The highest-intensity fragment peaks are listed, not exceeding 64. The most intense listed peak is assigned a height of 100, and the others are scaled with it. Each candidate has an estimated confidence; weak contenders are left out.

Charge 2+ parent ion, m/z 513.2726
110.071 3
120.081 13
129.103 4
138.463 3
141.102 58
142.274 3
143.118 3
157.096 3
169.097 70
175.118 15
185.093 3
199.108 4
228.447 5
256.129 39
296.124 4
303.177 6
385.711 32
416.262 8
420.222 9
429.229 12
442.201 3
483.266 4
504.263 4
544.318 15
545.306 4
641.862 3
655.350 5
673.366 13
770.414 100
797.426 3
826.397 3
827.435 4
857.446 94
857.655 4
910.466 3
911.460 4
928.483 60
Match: PASPEQIQR
Conf.: confident, 99%
Modifications: none
Chemical formula: C43H72N14O15
Calculated monoisotopic mass: 1024.5302 Da
Mass error: +0.5 ppm
Intensity explained: 88%
Protein match: Laminin subunit beta-2 (Lamb2, P15800)
Position in protein: 1549-1557
Protein's organism: Rattus norvegicus
Cleavage: one end was not made by the enzyme
Interpreted peaks: 141.102 is a2 | 157.096 is internal SP-CO | 169.097 is b2 | 175.118 is y1 | 185.093 is internal SP | 256.129 is b3 | 303.177 is y2 | 385.711 is y6++ | 416.262 is y3 | 420.222 is y7-H2O++ | 429.229 is y7++ | 504.263 is p-H2O++ | 544.318 is y4 | 655.350 is y5-H2O | 673.366 is y5 | 770.414 is y6 | 857.446 is y7 | 910.466 is y8-H2O | 911.460 is y8-NH3 | 928.483 is y8

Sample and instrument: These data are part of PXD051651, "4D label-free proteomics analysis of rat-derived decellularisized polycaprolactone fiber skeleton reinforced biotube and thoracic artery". The sample is from Rattus norvegicus. Experimental condition: material: decellularized polycaprolactone fiber reinforced biotube. The protease used was trypsin. Acquired on Orbitrap Fusion with HCD.